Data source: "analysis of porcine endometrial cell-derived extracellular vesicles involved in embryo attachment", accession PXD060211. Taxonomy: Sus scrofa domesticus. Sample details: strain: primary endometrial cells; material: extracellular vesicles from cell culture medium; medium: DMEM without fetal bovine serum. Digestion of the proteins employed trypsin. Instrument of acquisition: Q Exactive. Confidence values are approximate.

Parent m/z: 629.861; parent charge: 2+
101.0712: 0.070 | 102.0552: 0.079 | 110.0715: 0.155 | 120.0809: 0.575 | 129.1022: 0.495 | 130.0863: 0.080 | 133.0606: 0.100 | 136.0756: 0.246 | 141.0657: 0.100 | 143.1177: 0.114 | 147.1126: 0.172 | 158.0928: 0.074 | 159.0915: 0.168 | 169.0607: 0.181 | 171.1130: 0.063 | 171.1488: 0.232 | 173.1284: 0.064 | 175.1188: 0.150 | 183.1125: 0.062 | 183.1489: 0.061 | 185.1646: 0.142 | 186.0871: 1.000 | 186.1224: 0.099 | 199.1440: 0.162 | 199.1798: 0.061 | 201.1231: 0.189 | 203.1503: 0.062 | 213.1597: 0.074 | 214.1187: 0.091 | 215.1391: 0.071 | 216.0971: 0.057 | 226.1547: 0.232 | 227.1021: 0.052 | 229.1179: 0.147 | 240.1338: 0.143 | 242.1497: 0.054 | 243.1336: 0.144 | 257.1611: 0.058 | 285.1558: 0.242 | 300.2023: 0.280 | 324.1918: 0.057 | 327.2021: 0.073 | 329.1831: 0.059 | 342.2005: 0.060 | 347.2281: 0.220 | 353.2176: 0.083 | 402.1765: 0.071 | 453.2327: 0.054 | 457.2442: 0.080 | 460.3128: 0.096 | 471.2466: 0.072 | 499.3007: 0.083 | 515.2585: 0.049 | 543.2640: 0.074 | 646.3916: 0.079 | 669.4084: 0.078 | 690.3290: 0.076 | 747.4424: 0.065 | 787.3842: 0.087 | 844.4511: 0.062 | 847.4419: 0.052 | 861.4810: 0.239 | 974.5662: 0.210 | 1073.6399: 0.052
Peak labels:
y1 147.11
y3 347.23
y4 460.31
y5 646.39
y6 747.44
y7 861.48
y8 974.57
y9 1073.64
b2 186.09
b3 285.16
y1-H2O 129.10
y1-NH3 130.09
y7-NH3 844.45
b2-NH3 169.06
a2 158.09
a3 257.16
int. NVL 327.20
int. LNT 329.18
int. NTW 402.18
int. LNTW 515.26
immonium W 159.09
Assignment: ANVLNTWISLK (confident, 99%)
PTMs: none | Chemical formula: C58H95N15O16 | Matched intensity: 43% | Bonds covered: 8 of 10 | Measured neutral mass: 1257.707 Da